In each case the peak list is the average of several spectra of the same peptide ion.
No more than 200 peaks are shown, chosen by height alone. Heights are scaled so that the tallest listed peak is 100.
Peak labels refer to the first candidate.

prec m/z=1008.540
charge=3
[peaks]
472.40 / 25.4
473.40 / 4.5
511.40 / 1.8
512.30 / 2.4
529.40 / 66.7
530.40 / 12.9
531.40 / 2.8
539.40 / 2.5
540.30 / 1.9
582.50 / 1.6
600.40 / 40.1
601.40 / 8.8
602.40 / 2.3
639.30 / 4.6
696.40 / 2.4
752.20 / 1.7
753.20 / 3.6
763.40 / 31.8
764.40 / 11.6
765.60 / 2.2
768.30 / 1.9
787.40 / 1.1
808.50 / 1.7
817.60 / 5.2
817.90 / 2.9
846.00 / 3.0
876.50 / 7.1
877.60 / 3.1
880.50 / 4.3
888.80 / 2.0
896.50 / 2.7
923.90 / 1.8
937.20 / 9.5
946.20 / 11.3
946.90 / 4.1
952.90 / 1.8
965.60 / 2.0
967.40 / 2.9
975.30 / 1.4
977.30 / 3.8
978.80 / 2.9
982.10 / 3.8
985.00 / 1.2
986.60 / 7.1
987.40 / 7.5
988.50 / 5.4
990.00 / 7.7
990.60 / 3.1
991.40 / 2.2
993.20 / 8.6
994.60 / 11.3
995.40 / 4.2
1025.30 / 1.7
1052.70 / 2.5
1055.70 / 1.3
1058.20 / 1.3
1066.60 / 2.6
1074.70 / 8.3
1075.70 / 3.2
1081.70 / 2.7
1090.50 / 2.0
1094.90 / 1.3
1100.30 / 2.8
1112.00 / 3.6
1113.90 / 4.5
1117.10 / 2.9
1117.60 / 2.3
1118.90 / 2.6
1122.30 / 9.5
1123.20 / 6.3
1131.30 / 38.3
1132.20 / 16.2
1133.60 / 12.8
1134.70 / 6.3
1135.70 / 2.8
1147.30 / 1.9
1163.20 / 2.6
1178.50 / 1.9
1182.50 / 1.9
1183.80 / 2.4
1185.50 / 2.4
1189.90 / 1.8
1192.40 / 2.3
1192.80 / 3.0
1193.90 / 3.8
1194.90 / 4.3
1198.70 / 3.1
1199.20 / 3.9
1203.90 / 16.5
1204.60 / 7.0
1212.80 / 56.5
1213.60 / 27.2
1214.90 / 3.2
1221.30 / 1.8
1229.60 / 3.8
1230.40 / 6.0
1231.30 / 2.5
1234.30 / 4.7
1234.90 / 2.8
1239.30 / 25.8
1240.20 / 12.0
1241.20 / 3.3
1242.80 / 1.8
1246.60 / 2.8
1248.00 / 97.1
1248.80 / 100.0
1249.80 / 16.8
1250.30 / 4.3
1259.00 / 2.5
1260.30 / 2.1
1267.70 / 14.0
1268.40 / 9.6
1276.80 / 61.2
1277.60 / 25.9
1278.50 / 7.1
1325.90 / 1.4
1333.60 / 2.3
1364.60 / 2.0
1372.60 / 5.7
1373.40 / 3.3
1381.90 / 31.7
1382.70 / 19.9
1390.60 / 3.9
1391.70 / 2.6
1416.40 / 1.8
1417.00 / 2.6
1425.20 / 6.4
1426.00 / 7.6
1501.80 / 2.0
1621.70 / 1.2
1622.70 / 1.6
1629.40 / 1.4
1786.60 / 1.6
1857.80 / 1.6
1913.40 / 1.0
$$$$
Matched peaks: y4 = 472.40 | y5 +G = 529.40 | y6 +A = 600.40 | y7 +Y = 763.40 | y8 +L = 876.50 | y10 +EQ = 1133.60 | b6 = 639.30 | b16^2+ = 846.00 | b18^2+ +SI = 946.20 | b20^2+ +EQ = 1074.70 | b21^2+ +L = 1131.30 | b22^2+ +Y = 1212.80 | b23^2+ +A = 1248.00 | b24^2+ +G = 1276.80 | b26^2+ +PI = 1381.90 | y9-18 = 986.60 | b18-18^2+ = 937.20 | b21-18^2+ = 1122.30 | b22-18^2+ = 1203.90 | b23-18^2+ = 1239.30 | b24-18^2+ = 1267.70 | y4 M+1 = 473.40 | y5 M+1 = 530.40 | y6 M+1 = 601.40 | y7 M+1 = 764.40 | y8 M+1 = 877.60 | y10 M+1 = 1134.70
Sequence: SSHEVVPSLLQTLLEGSIEQLYAGPISR (99%)
Mods: none
Chemical formula: C134H219N35O44
Share of listed intensity explained: 54%
Bond coverage: 9 of 27
Order not shown by the fragments: S1-V6, P7-G16, S17-I18, E19-Q20, P25-I26, S27-R28

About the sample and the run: Organism(s): Gallus gallus. Peptide fragmentation: CID. Expect fragment mass errors of up to 0.5 m/z.